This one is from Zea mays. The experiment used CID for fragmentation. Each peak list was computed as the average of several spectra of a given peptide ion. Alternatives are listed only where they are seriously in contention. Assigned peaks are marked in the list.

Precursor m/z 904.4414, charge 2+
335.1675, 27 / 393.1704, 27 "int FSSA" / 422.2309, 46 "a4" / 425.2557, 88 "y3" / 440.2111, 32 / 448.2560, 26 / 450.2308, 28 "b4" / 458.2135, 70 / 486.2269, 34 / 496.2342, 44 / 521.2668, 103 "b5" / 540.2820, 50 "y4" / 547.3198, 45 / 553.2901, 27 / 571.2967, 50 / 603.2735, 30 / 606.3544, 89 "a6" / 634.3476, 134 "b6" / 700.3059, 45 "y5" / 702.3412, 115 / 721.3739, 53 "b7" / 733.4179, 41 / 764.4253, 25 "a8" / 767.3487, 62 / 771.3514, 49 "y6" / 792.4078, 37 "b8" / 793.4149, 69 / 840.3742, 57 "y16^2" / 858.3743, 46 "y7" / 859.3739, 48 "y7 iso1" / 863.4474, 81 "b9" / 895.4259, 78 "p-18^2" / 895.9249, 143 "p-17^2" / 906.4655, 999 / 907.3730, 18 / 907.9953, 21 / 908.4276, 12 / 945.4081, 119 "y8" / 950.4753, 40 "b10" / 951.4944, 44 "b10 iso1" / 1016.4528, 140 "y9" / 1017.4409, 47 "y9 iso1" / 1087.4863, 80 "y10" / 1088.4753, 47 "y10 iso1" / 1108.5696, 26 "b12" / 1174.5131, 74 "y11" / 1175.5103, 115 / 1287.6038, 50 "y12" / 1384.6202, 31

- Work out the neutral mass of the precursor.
  In daltons, 1806.868, from (m/z − 1.00728) × 2.

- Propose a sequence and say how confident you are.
  1. KFSSALSAASSAC[Carbamidomethyl]DHIR, probability 0.99